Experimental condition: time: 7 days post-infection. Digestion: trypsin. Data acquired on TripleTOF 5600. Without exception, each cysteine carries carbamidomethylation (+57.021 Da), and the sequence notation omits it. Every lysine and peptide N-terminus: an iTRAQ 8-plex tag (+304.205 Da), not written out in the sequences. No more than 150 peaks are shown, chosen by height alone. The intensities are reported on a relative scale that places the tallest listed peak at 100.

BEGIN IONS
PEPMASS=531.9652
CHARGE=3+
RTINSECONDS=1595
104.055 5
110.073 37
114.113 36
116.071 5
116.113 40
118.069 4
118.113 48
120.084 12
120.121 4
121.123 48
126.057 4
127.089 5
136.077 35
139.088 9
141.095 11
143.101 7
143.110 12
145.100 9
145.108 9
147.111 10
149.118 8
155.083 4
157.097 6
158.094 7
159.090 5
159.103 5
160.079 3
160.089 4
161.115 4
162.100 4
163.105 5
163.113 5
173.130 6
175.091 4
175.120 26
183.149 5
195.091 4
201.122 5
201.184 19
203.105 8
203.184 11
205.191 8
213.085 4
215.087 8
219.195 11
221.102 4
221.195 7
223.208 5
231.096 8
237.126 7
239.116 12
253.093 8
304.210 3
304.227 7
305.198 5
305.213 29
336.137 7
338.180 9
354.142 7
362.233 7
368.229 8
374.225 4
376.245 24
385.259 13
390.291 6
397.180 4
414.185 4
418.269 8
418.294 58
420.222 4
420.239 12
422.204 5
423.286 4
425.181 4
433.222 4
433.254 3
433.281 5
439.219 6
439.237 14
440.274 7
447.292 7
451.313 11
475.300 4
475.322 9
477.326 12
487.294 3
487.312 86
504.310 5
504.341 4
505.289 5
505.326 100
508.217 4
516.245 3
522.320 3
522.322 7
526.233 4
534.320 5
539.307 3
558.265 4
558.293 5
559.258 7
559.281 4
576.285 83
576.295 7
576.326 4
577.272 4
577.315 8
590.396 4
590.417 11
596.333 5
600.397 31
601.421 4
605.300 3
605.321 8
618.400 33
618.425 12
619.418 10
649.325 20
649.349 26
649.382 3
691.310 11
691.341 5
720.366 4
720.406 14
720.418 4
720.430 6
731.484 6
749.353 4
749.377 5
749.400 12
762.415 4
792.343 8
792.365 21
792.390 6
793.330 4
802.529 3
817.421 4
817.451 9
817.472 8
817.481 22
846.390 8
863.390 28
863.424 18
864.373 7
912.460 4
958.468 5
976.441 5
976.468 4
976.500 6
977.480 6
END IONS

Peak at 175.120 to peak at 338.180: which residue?
Spacing 163.060 -> tyrosine (Y), residue mass 163.063.

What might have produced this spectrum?
LSIIATDHTYR
How sure: 0.99

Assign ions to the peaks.
- y1 +R, 175.120
- y2 +Y, 338.180
- y3 +T, 439.237
- y4 +H, 576.285
- y5 +D, 691.310
- y6 +T, 792.365
- y7 +A, 863.390
- y8 +I, 976.500
- b1 +L, 418.294
- b2 +S, 505.326
- b3 +I, 618.425
- b4 +I, 731.484
- b5 +A, 802.529
- y1-NH3, 158.094
- y3-NH3, 422.204
- y4-H2O, 558.265
- y4-NH3, 559.258
- y7-NH3, 846.390
- y8-H2O, 958.468
- b2-H2O, 487.312
- b3-H2O, 600.397
- a2, 477.326
- a3, 590.417
- internal SI, 201.122
- internal DH, 253.093
- internal TDH, 354.142
- imm. H, 110.073
- imm. Y, 136.077
- cleaved tag, 305.213
- reporter, 114.113
- reporter, 116.113
- reporter, 118.113
- reporter, 120.121

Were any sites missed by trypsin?
The peptide contains none.